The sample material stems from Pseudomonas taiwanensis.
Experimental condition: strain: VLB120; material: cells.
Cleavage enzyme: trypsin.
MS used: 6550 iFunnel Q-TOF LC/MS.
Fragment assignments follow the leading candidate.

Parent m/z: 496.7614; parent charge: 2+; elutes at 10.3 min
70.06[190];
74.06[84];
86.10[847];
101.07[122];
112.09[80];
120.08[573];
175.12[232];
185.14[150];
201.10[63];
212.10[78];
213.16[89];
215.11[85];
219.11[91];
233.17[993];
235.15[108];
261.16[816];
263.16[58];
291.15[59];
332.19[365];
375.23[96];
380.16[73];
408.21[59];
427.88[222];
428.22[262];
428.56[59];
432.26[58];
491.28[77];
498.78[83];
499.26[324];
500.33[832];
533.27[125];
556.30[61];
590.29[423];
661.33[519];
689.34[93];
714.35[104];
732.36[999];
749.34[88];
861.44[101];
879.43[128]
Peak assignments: 175.12 -> y1; 533.27 -> y5; 590.29 -> y6; 661.33 -> y7; 732.36 -> y8; 879.43 -> y9; 261.16 -> b2; 332.19 -> b3; 714.35 -> y8-H2O; 233.17 -> a2; 219.11 -> int. FA; 74.06 -> Imm-T; 86.10 -> Imm-L/I; 112.09 -> Imm-R-NH3; 120.08 -> Imm-F
Best hit: LFAAGTAGER [near certain, 99%]
Molecular formula: C43H69N13O14
Calculated monoisotopic mass: 991.5087 Da
Mass error: -0.4 ppm
Matched intensity: 65%
Bonds covered: 6 of 9
Protein match: Glutamate synthase [NADPH] large chain (gltB, A0A7L9GK81)
Protein positions: 1338-1347
Neutral mass: 991.508 Da
Residues whose order the peaks leave open: T6-E9